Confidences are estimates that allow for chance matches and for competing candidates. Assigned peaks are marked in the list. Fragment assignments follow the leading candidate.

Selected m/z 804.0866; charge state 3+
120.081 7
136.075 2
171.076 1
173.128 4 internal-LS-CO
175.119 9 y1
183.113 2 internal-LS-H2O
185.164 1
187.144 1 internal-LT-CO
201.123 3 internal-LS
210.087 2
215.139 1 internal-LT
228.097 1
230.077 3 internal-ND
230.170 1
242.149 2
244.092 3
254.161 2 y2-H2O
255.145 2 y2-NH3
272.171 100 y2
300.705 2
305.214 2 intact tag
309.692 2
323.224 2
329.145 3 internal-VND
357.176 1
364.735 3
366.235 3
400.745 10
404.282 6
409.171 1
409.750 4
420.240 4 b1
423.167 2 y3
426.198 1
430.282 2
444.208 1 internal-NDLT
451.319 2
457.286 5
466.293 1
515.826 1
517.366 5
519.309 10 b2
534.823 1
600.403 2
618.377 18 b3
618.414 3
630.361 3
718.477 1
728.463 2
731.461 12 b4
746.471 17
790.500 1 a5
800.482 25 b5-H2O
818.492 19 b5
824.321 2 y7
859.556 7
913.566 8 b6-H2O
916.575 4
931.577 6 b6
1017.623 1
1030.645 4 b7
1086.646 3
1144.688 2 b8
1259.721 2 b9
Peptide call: (+304.21)-DVVLSIVNDLTIAESNC(+47.98)PR [0.90]
Monoisotopic mass: 2409.2382 Da
Backbone bonds with an ion: 13 of 18
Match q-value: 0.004
Protein: Collagen alpha-3(VI) chain (COL6A3, P12111)
Protein positions: 2423-2441
Species: Homo sapiens
Stretches of unproven order: L10-I12, A13-N16

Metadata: Organism(s): Homo sapiens. Protein cleavage by trypsin. Fragmentation by HCD; spectra measured on Orbitrap Exploris 480.